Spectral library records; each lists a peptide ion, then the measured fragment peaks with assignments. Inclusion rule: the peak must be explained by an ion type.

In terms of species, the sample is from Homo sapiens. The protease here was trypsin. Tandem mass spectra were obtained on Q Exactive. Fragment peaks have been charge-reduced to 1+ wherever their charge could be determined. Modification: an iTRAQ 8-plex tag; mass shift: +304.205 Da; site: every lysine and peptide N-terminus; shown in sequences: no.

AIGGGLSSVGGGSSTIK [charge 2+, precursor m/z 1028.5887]
<peaks>
* 305.211:21 = intact tag
* 348.254:6 = a1+
* 376.247:100 = b1+
* 451.317:70 = y1+
* 461.341:9 = a2+
* 489.333:54 = b2+
* 546.353:16 = b3+
* 564.403:9 = y2+
* 603.380:14 = b4+
* 660.397:18 = b5+
* 752.491:6 = y4+
* 773.484:25 = b6+
* 842.496:7 = b7-H2O+
* 860.517:17 = b7+
* 896.533:7 = y6+
* 929.537:13 = b8-H2O+
* 947.555:21 = b8+
* 953.561:8 = y7+
* 1010.583:48 = y8+
* 1046.625:25 = b9+
* 1103.635:10 = b10+
* 1109.651:9 = y9+
* 1196.675:12 = y10+
* 1283.711:16 = y11+
* 1453.817:6 = y13+
* 1567.860:33 = y15+
* 1605.872:10 = b16+
* 1680.944:20 = y16+
</peaks>
Confidence: secure, 99%